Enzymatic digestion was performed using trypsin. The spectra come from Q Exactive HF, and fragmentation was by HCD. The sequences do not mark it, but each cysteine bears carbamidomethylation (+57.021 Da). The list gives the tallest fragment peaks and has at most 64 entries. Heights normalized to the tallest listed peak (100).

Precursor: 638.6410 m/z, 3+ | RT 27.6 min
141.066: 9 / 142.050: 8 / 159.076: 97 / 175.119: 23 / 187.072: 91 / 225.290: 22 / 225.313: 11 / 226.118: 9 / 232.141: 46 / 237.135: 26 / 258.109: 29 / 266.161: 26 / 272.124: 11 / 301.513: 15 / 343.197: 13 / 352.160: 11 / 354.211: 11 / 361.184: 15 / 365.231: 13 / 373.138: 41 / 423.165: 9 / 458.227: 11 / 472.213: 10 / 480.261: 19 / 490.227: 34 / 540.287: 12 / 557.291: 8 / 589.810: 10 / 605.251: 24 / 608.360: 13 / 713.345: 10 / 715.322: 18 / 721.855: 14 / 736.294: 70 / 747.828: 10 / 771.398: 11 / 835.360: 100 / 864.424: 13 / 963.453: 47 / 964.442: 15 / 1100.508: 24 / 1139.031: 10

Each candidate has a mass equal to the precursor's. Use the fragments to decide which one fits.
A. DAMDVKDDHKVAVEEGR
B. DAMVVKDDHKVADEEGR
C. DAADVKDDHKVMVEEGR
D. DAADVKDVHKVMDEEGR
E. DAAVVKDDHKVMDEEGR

Option D, DAADVKDVHKVMDEEGR. Matched fragment ions of the b and y series: 6 for A, 7 for B, 12 for C, 19 for D and 14 for E.

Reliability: confident, 99%
Matched peaks: a2 = 159.076, y1 = 175.119, b2 = 187.072, y2 = 232.141, int. VH = 237.135, b3 = 258.109, int. HK = 266.161, int. DVK = 343.197, int. DVH = 352.160, y3 = 361.184, int. VHK = 365.231, b4 = 373.138, int. DVKD = 458.227, b5 = 472.213, y4 = 490.227, b10++ = 540.287, b11++ = 589.810, y5 = 605.251, y12-NH3++ = 713.345, b7 = 715.322, y12++ = 721.855, y6 = 736.294, y13++ = 771.398, y7 = 835.360, y15++ = 864.424, y8 = 963.453, y9 = 1100.508